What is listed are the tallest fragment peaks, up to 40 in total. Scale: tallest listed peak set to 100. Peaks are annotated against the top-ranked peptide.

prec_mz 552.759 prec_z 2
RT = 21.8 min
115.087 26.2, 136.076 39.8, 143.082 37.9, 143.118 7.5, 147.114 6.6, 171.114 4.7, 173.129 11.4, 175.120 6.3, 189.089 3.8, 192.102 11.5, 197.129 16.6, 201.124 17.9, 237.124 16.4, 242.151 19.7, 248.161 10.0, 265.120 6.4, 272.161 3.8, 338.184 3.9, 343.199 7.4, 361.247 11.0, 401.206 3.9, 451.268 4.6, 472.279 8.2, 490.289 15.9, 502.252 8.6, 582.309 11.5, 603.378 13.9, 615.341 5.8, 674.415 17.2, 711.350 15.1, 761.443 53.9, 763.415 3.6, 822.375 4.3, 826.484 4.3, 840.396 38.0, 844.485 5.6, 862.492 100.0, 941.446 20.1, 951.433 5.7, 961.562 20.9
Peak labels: 136.076 immonium Y, 175.120 y1, 237.124 a2, 265.120 b2, 338.184 y2, 451.268 y3, 582.309 y4, 711.350 y5, 840.396 y6, 941.446 y7
Candidate sequences:
  YTEEMLYR: almost certain, 99%
PTMs: none; Calculated monoisotopic mass: 1103.4957 Da; Intensity explained: 26%; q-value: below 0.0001

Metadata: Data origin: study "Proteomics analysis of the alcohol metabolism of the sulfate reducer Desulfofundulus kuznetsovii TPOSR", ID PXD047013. Source organism: Desulfofundulus sp. TPOSR. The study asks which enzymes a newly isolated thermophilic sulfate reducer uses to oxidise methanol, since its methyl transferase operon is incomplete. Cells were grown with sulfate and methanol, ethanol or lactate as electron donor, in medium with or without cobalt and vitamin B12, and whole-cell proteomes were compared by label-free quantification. Recorded for this sample: strain: TPOSR (DSM 110707); genome: GCF_011393055.1; material: cells; treatment: lactate (20 mM) as electron donor; time: mid-exponential phase. Protease for the digest: trypsin. The spectra come from Orbitrap Exploris 480, and fragmentation was by HCD.